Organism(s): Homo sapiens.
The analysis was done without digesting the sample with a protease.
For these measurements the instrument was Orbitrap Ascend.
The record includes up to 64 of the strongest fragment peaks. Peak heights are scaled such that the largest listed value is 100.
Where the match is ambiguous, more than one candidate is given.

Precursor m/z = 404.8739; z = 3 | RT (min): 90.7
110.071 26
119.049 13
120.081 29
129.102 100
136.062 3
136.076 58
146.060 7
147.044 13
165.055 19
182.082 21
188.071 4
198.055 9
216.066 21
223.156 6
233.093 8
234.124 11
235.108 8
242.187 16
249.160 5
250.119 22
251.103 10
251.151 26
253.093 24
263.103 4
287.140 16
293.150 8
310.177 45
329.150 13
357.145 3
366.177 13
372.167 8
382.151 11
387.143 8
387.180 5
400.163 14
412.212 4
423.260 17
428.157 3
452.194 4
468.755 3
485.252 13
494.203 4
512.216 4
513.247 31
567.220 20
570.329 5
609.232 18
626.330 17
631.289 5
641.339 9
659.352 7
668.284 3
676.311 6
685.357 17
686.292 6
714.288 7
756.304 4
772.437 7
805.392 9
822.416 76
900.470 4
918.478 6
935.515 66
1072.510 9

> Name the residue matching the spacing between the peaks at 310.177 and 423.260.
The gap amounts to 113.083; the matching residue is leucine or isoleucine (L/I) at residue mass 113.084.

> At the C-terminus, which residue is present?
Residue: tyrosine (Y).

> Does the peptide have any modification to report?
No, none.

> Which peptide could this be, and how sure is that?
NYLHDFLKY
P(correct): 99%

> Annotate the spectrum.
* 110.071 = imm. H
* 120.081 = imm. F
* 136.076 = imm. Y
* 182.082 = y1
* 223.156 = internal LH-CO
* 235.108 = internal DF-CO
* 242.187 = internal LK
* 250.119 = a2
* 251.151 = internal LH
* 253.093 = internal HD
* 263.103 = internal DF
* 293.150 = y2-NH3
* 310.177 = y2
* 366.177 = internal LHD
* 400.163 = internal HDF
* 423.260 = y3
* 513.247 = internal LHDF
* 570.329 = y4
* 685.357 = y5
* 805.392 = y6-NH3
* 822.416 = y6
* 918.478 = y7-NH3

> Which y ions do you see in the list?
y1, y2, y3, y4, y5 and y6.